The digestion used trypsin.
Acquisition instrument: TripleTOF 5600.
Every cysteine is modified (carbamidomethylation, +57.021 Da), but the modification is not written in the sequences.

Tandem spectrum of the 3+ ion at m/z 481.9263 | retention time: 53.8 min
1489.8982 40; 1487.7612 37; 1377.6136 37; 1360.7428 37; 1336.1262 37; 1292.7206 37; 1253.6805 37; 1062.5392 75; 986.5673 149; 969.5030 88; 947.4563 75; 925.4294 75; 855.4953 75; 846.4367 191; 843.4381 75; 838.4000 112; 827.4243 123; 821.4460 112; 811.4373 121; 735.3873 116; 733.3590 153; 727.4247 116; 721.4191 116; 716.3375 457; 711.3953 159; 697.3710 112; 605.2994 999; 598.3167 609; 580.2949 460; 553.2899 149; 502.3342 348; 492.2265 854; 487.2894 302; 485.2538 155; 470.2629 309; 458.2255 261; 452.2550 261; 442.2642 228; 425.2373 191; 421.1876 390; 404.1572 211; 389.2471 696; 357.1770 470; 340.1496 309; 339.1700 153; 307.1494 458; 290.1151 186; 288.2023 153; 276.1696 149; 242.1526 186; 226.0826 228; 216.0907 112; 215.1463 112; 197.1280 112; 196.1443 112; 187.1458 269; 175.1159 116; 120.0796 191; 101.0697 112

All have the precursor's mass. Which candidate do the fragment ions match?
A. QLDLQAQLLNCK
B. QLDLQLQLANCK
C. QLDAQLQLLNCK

QLDLQLQLANCK, labeled B. For the b and y ions, the match counts are 7 for A, 11 for B and 4 for C.

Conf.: 99%
Annotation: a1 101.0697 | b2 242.1526 | y2-NH3 290.1151 | y2 307.1494 | b3-H2O 339.1700 | b3-NH3 340.1496 | b3 357.1770 | y3-NH3 404.1572 | y3 421.1876 | a4 442.2642 | b4-H2O 452.2550 | b4 470.2629 | y4 492.2265 | b5 598.3167 | y5 605.2994 | b6 711.3953 | y6-NH3 716.3375 | y6 733.3590 | b7-H2O 821.4460 | y7 846.4367